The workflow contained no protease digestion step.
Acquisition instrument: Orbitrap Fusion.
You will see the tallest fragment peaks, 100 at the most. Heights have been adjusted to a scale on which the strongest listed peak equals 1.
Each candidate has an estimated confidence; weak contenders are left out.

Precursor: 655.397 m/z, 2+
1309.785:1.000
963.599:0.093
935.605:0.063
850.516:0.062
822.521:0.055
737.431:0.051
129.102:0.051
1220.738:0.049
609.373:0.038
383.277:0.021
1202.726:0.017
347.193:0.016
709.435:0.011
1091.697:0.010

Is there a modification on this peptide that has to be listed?
No modification to report.

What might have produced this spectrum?
RLLPEQLIKEA [99%]

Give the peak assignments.
347.193 [y3], 383.277 [b3], 609.373 [b5], 709.435 [a6], 737.431 [b6], 822.521 [a7], 850.516 [b7], 935.605 [a8], 963.599 [b8], 1091.697 [b9], 1202.726 [b10-H2O], 1220.738 [b10], 1309.785 [parent]

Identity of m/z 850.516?
It is b7 at m/z 850.516: the first 7 residues (RLLPEQL), charge 1+.

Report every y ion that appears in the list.
y3.